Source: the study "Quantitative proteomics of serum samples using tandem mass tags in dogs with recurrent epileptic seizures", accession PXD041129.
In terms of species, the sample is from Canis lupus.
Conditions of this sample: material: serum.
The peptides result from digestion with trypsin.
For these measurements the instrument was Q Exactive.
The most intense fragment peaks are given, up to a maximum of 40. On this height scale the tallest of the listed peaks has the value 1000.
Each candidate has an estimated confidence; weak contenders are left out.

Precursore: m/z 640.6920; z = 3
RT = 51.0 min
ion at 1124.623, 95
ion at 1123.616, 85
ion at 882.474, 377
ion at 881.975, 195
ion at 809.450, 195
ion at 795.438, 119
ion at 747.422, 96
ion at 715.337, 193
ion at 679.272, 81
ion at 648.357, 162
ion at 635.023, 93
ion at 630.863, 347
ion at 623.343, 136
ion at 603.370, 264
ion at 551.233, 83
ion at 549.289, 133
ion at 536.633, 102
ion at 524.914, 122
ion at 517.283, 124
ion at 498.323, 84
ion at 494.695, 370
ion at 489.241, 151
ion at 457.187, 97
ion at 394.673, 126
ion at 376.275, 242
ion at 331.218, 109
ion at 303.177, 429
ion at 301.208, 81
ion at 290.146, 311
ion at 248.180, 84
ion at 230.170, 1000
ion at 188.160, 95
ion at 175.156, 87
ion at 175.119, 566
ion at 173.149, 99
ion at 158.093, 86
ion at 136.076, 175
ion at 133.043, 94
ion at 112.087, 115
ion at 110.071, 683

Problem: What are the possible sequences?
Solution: [TMT6plex]-TSMVVTK[TMT6plex]PEGEQR
Probability correct: 99%

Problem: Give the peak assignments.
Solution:
* 112.09 = imm R-NH3
* 158.09 = y1-NH3
* 175.12 = y1
* 230.17 = tag ion
* 303.18 = y2
* 331.22 = b1
* 489.24 = y4
* 549.29 = b3
* 603.37 = b7²⁺
* 635.02 = prec-NH3³⁺
* 648.36 = b4
* 715.34 = y6
* 747.42 = b5
* 809.45 = b11²⁺

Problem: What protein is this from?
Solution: Inter-alpha-trypsin inhibitor heavy chain 4 (ITIH4, A0A8C0M760), residues 658 to 670.

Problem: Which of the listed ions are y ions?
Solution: y1, y2, y4 and y6.

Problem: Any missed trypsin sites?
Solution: Count: 0.